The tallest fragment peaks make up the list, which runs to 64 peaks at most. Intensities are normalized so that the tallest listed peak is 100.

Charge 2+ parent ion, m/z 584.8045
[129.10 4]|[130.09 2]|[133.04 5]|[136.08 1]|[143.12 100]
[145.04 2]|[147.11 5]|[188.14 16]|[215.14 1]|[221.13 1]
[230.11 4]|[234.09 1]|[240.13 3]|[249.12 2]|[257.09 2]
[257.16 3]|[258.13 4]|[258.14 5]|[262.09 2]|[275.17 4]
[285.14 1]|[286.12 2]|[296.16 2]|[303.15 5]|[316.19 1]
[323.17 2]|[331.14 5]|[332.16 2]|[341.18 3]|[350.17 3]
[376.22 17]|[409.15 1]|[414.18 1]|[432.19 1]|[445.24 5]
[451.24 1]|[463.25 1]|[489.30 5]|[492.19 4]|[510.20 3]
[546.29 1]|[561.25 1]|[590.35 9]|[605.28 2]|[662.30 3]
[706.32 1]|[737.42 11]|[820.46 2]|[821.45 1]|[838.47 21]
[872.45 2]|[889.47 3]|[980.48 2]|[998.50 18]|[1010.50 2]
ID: [Carbamidomethyl]-LC[Carbamidomethyl]TFTITQK
Match confidence: moderate
Close rivals: none
Precursor neutral mass: 1167.594 Da
Identified fragments: 147.11 y1, 275.17 y2, 376.22 y3, 489.30 y4, 590.35 y5, 737.42 y6, 838.47 y7, 998.50 y8, 331.14 b2, 432.19 b3, 129.10 y1-H2O, 130.09 y1-NH3, 257.16 y2-H2O, 258.14 y2-NH3, 820.46 y7-H2O, 980.48 y8-H2O, 414.18 b3-H2O, 561.25 b4-H2O, 662.30 b5-H2O, 143.12 a1, 303.15 a2, 215.14 int. TI, 221.13 int. TF-CO, 230.11 int. TQ, 234.09 int. C[Carbamidomethyl]T-CO, 249.12 int. TF, 262.09 int. C[Carbamidomethyl]T, 316.19 int. TIT, 332.16 int. TFT-H2O, 350.17 int. TFT, 409.15 int. C[Carbamidomethyl]TF, 463.25 int. TFTI, 510.20 int. C[Carbamidomethyl]TFT, 133.04 imm(C(cam))

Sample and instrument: Proteins were subjected to digestion with trypsin. Note that the data were acquired on Orbitrap Exploris 480 with HCD fragmentation.